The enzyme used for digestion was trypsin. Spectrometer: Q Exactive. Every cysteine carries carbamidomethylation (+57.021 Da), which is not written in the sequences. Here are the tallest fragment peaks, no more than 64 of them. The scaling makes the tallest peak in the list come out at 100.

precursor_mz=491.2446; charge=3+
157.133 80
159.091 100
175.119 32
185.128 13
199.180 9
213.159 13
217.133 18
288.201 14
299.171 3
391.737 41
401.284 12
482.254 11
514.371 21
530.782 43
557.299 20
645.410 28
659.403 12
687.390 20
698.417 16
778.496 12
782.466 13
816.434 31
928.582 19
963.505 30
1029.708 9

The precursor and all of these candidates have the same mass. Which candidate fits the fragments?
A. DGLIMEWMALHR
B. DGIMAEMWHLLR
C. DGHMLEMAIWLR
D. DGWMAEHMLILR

Answer: D
Matches among the b and y ions: 1 for A, 3 for B, 2 for C and 8 for D.

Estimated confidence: 99%
Assignments: 159.091 (imm(W)); 175.119 (y1); 288.201 (y2); 391.737 (y6²⁺); 401.284 (y3); 514.371 (y4); 557.299 (y9²⁺); 645.410 (y5); 782.466 (y6)